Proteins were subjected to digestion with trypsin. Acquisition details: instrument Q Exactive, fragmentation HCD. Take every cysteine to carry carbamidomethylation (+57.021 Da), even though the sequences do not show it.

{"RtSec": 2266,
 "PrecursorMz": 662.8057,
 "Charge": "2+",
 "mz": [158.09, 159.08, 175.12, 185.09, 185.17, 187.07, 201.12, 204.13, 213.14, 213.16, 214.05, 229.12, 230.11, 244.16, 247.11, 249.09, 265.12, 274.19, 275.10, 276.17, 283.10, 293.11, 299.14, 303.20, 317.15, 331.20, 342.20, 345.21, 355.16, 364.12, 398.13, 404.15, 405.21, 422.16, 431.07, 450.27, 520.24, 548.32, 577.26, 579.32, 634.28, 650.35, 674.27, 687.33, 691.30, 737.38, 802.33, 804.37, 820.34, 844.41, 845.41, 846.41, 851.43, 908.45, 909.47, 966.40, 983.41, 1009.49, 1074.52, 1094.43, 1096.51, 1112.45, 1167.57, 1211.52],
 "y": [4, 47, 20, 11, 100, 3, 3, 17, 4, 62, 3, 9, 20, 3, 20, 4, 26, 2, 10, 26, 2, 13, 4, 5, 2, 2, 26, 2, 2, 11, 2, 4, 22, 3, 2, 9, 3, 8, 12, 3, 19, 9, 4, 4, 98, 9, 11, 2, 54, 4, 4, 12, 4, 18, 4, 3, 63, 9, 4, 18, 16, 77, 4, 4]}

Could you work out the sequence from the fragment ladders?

The neutral mass of the precursor (m/z 662.8057, 2+) is 1323.597 Da.

Series: y; read from: C-terminus; start: water plus a proton (19.018):
y1 175.12: +156.10 = R
y2 276.17: +101.05 = T
y3 405.21: +129.04 = E
y4 520.24: +115.03 = D
y5 577.26: +57.02 = G
y6 634.28: +57.02 = G
y7 691.30: +57.02 = G
y8 820.34: +129.04 = E
y9 983.41: +163.07 = Y
y10 1112.45: +129.04 = E
y11 1211.52: +99.07 = V
Difference between MH+ and the last y ion: 113.08 = L/I

From a start of one proton (1.007), the b ions read from the N-terminal end:
b2 213.16: +212.15 = a gap (could be L/I + V, in either order)
b3 342.20: +129.04 = E

So the match is LVEYEGGGDETR, and its mass works out to 1323.594 Da. These steps cannot tell L from I.

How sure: high
Peak assignments: y1-NH3 at 158.09, int EG-CO at 159.08, y1 at 175.12, a2 at 185.17, int EG at 187.07, int VE-CO at 201.12, b2 at 213.16, int VE at 229.12, int EY-CO at 265.12, int EY-H2O at 275.10, y2 at 276.17, int EY at 293.11, b3 at 342.20, int EYE-H2O at 404.15, y3 at 405.21, int EYE at 422.16, y4 at 520.24, y5 at 577.26, y6 at 634.28, y7 at 691.30, y8-H2O at 802.33, y8 at 820.34, y9 at 983.41, y10-H2O at 1094.43, y10 at 1112.45, y11 at 1211.52